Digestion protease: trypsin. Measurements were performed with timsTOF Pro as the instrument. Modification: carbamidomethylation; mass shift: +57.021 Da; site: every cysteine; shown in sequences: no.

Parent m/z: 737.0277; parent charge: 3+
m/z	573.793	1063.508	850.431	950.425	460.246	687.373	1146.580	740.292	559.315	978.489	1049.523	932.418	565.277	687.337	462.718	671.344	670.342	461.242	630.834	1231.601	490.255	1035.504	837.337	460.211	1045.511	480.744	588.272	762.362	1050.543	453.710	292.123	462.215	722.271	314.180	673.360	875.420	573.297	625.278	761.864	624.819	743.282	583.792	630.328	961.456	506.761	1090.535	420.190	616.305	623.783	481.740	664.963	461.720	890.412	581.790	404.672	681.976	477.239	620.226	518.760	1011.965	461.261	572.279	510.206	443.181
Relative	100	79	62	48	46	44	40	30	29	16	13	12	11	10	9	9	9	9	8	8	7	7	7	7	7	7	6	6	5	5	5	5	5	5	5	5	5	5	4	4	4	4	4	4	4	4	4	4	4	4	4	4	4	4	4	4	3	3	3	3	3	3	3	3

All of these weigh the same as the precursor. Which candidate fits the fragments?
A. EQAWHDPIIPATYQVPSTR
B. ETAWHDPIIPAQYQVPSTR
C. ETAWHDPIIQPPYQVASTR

(B)
Ion matches (b and y): 7 for A, 16 for B and 8 for C.

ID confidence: confident
Assignments: [(460.246, "y4"), (559.315, "y5"), (687.373, "y6"), (850.431, "y7"), (978.489, "y8"), (1049.523, "y9"), (1146.580, "y10"), (573.793, "y10 2+"), (630.328, "y11 2+"), (740.292, "b6"), (837.337, "b7"), (950.425, "b8"), (1063.508, "b9"), (1231.601, "b11"), (616.305, "b11 2+"), (761.864, "b13 2+"), (875.420, "b15 2+"), (670.342, "y6-NH3"), (961.456, "y8-NH3"), (480.744, "y8-H2O 2+"), (565.277, "y10-NH3 2+"), (722.271, "b6-H2O"), (932.418, "b8-H2O"), (1045.511, "b9-H2O"), (460.211, "internal PAQY"), (510.206, "internal AWHD"), (588.272, "internal PAQYQ"), (687.337, "internal PAQYQV"), (762.362, "b13 2+ isotope")]